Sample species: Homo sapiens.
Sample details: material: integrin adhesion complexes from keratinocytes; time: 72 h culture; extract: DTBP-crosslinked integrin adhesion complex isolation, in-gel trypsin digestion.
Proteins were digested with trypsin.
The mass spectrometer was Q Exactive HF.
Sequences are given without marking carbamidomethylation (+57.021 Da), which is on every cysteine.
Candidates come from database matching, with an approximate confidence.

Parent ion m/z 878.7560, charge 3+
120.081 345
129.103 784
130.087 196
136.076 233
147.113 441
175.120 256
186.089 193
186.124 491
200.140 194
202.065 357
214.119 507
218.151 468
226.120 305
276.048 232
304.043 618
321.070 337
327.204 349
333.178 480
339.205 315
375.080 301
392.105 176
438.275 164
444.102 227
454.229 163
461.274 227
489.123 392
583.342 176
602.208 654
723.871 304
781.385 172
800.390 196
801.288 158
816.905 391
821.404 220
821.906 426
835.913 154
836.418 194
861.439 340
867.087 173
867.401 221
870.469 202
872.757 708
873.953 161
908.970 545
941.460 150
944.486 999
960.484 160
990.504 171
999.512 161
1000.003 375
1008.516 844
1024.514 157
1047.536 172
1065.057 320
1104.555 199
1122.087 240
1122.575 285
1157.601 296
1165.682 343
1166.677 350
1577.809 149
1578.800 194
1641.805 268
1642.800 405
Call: no confident match
Precursor neutral mass: 2633.246 Da